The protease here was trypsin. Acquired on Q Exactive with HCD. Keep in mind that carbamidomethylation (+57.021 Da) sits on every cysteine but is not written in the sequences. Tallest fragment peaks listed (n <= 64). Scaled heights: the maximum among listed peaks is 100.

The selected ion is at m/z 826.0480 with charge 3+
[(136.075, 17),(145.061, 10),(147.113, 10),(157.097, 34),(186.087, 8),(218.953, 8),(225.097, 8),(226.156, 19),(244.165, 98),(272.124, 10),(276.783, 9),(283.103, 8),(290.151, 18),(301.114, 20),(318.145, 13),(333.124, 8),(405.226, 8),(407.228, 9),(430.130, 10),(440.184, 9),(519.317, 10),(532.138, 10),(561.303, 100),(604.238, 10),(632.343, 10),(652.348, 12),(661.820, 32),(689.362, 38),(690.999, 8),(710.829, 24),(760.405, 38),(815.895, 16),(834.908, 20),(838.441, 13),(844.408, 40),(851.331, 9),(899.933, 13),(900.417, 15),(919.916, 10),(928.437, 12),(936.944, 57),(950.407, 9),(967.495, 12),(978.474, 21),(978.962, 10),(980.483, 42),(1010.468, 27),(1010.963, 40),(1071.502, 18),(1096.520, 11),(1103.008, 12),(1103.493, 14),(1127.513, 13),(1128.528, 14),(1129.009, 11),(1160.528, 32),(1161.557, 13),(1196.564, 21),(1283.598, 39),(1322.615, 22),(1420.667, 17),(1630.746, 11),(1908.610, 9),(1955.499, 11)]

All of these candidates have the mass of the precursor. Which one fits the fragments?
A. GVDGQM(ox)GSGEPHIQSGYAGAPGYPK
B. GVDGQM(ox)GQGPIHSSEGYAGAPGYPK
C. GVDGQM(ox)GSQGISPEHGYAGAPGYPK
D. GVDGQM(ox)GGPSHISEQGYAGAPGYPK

Candidate B, GVDGQM(ox)GQGPIHSSEGYAGAPGYPK. Count of matched b and y ions: 15 for A, 21 for B, 15 for C and 15 for D.

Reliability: firm
Peaks accounted for: 147.113 = y1; 244.165 = y2; 407.228 = y3; 561.303 = y5; 632.343 = y6; 689.362 = y7; 760.405 = y8; 980.483 = y10; 1196.564 = y12; 1283.598 = y13; 1420.667 = y14; 710.829 = y14^2; 815.895 = y16^2; 844.408 = y17^2; 936.944 = y19^2; 1010.468 = y20^2; 1103.008 = y22^2; 1160.528 = y23^2; 157.097 = b2; 272.124 = b3; 604.238 = b6; 226.156 = y2-18; 899.933 = y18-17^2; 928.437 = y19-17^2; 1128.528 = y23-64^2; 440.184 = b5-17; 186.087 = int. GQ; 225.097 = int. HS; 301.114 = int. DGQ; 318.145 = int. PGY; 333.124 = int. GQM(ox); 405.226 = int. GPIH; 136.075 = immonium Y; 1010.963 = y20^2 iso1